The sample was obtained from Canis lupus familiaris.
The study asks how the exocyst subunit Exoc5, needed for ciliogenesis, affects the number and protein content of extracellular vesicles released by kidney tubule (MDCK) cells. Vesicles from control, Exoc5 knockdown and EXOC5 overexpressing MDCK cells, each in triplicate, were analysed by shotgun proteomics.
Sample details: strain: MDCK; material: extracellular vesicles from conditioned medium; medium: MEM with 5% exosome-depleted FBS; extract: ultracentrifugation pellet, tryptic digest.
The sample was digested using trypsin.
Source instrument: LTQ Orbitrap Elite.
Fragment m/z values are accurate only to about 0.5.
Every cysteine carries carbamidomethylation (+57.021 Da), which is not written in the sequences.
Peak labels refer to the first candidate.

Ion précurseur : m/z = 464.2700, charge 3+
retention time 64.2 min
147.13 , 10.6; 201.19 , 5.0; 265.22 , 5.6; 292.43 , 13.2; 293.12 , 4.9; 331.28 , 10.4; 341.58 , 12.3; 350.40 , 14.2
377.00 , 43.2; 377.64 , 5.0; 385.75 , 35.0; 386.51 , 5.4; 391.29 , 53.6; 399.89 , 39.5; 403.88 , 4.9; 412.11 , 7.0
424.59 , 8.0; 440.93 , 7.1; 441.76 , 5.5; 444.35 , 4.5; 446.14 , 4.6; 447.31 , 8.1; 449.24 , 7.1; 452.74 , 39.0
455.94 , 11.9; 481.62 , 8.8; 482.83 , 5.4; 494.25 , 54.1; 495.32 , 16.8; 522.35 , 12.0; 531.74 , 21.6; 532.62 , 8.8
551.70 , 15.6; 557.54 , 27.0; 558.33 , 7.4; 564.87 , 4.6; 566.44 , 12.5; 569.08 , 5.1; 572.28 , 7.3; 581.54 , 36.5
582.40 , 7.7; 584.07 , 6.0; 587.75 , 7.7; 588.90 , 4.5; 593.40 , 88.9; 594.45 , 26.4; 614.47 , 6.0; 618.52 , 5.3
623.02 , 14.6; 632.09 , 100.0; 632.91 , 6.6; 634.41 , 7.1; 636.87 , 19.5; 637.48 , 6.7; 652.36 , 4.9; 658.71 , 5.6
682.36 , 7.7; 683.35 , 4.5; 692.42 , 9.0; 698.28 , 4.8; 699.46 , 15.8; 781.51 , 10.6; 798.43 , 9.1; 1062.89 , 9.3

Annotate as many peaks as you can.
593.40: y5; 494.25: y4; 399.89: b6^2+; 594.45: y5 13C; 495.32: y4 13C; 699.46: b5; 623.02: b10^2+; 350.40: b5^2+; 341.58: b5-18^2+ or b5-17^2+; 147.13: y1; 781.51: b6-17; 798.43: b6; 692.42: y6; 481.62: y8^2+; 424.59: y7^2+; 682.36: b5-17; 449.24: b7^2+; 683.35: b5-17 13C

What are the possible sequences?
WSRLRVVFAEK [99%]

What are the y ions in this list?
y1, y4, y5, y6, y7 and y8.